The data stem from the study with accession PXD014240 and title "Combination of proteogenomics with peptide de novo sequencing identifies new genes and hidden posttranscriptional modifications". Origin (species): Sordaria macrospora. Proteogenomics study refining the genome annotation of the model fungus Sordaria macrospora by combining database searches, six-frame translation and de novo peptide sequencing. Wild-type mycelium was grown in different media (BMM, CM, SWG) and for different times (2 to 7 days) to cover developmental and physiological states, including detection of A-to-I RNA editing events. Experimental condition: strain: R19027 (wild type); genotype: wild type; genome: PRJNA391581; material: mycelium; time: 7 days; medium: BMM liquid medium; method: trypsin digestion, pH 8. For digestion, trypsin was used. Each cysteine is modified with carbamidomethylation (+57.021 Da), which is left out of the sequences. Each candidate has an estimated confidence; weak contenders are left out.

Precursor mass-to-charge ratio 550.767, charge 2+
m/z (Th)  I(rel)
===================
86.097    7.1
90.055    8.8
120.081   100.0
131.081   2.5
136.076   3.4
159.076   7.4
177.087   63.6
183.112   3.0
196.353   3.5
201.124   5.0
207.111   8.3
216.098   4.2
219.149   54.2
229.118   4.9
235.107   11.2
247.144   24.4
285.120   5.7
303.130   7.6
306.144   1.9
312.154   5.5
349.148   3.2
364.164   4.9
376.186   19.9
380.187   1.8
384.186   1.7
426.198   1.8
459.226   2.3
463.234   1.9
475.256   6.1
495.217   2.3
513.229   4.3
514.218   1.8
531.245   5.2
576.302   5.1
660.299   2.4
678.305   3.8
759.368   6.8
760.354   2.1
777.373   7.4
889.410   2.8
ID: FVEVTNSFSA (high, 99%)
Modifications: none; Molecular formula: C50H73N11O17; Explained intensity: 86%; Cleavages seen: 7 of 9; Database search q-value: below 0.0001; Species: Sordaria macrospora; Precursor neutral mass: 1099.519 Da; Order taken from the database: F1-V2, N6-S7
Fragment ions: y1 (90.055); imm. F (120.081); y2-H2O (159.076); y2 (177.087); int. VT-H2O (183.112); int. VT (201.124); int. SF-CO (207.111); int. TN (216.098); a2 (219.149); int. VE (229.118); int. SF (235.107); b2 (247.144); int. TNS-H2O (285.120); int. TNS (303.130); y3-H2O (306.144); int. NSF (349.148); b3 (376.186); b4 (475.256); b5 (576.302); b7-H2O (759.368); b7-NH3 (760.354); b7 (777.373)